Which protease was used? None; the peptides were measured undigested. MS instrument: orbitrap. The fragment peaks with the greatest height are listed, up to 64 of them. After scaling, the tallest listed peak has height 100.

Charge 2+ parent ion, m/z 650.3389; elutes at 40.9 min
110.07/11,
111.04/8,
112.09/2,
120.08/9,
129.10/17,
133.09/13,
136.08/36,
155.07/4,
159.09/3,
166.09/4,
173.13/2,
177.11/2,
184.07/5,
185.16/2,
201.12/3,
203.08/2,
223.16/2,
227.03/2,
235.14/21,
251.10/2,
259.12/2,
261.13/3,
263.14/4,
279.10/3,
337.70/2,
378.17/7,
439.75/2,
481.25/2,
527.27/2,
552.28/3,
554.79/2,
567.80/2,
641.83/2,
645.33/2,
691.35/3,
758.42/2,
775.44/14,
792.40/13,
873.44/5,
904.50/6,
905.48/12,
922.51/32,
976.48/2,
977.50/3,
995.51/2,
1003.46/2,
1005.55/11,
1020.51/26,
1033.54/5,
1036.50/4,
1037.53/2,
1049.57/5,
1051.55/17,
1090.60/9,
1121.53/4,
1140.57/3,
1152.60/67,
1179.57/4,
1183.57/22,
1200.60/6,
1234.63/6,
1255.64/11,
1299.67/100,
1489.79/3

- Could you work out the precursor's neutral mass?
  That works out to 1298.663 Da: (m/z − 1.00728) × 2.

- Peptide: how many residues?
  A total of 10 residues.

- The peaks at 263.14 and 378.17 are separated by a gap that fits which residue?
  The spacing of 115.03 matches aspartate (D), whose residue mass is 115.03.

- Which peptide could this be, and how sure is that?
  {"VYDITRRETF": "99%"}

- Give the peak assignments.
  1299.67 is prec; 136.08 is imm. Y; 922.51 is y7; 1020.51 is y8-NH3; 1183.57 is y9-NH3; 235.14 is a2; 792.40 is y6-NH3; 905.48 is y7-NH3; 1005.55 is a8; 120.08 is imm. F; 378.17 is b3; 1200.60 is y9; 904.50 is b7; 1033.54 is b8; 263.14 is b2; 166.09 is y1; 691.35 is y5-NH3; 552.28 is y4; 112.09 is imm. R-NH3; 567.80 is b9^2; 1037.53 is y8; 641.83 is prec-NH3^2